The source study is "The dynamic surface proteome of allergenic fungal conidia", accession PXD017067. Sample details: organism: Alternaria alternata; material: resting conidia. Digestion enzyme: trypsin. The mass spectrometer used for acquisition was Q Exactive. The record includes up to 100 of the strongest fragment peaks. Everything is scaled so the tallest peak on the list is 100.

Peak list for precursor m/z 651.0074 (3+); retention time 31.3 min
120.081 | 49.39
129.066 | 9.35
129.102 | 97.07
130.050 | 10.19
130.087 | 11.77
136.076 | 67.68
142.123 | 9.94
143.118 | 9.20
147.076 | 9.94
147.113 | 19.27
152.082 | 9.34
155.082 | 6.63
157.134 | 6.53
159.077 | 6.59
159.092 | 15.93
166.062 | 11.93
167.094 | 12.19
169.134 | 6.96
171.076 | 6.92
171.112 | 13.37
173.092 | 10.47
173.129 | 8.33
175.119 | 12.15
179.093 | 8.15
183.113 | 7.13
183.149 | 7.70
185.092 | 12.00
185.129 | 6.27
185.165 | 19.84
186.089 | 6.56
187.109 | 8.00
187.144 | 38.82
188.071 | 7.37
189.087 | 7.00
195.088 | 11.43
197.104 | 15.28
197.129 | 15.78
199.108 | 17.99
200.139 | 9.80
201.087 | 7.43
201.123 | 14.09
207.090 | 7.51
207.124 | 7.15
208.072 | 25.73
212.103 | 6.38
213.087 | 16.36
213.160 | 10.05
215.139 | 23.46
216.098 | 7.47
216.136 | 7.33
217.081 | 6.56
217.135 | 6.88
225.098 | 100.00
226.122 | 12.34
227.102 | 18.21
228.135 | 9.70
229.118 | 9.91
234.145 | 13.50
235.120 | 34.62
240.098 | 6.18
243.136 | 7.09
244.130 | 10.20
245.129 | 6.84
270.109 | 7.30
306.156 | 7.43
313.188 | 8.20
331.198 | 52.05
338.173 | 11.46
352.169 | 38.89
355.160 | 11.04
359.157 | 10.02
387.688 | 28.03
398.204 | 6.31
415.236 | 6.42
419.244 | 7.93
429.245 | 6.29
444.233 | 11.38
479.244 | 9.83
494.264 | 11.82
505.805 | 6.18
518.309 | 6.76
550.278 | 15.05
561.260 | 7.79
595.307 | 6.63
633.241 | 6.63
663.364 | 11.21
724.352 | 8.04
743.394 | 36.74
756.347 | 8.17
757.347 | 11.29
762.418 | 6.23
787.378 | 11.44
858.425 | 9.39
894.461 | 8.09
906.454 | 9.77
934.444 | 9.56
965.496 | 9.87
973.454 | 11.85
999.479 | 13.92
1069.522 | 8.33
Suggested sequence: SHPFPHALVAGIETYPSK - 99%
PTMs: none; Formula: C91H135N23O25; Precursor error: +0.2 ppm; Share of listed intensity explained: 44%; Bond coverage: 12 of 17; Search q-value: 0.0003; Order not fixed by the main ion series: S1-H2, P3-H6, G11-I12
Fragment assignments: 147.113 is y1, 234.145 is y2, 331.198 is y3, 494.264 is y4, 595.307 is y5, 724.352 is y6, 894.461 is y8, 965.496 is y9, 225.098 is b2, 352.169 is b6²⁺, 387.688 is b7²⁺, 444.233 is b8²⁺, 129.102 is y1-H2O, 130.087 is y1-NH3, 216.136 is y2-H2O, 313.188 is y3-H2O, 207.090 is b2-H2O, 197.104 is a2, 228.135 is internal VAG, 306.156 is internal PHA, 419.244 is internal PHAL, 479.244 is internal HPFP, 518.309 is internal PHALV, 550.278 is internal PFPHA, 663.364 is internal PFPHAL, 120.081 is immonium F, 136.076 is immonium Y